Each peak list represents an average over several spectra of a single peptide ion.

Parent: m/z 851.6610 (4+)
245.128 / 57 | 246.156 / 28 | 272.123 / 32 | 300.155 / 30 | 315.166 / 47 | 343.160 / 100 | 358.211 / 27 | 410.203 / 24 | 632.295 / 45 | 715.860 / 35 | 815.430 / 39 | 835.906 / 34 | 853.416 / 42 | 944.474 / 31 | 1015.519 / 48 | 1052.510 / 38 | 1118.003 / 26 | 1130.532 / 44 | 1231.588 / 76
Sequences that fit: {"AAAEVGAPFIEIHTGC[Carbamidomethyl]YADAKTDAEQAQELAR": "highly likely, 90%"}
Mods: carbamidomethylation on C16; Explained intensity: 77%; Order taken from the database: A1-E4, V5-I12, H13-D19, A20-K21, Q26-L30, A31-R32
Annotated peaks: 245.128 [internal PF] | 246.156 [y2] | 272.123 [internal AAE] | 300.155 [y5-17(2+)] | 315.166 [a4] | 343.160 [b4] | 358.211 [internal PFI] | 715.860 [y13(2+)] | 815.430 [y7] | 944.474 [y8] | 1015.519 [y9] | 1118.003 [y20(2+)] | 1130.532 [y10] | 1231.588 [y11]

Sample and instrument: Material from Escherichia coli was analysed. Fragmentation technique: HCD.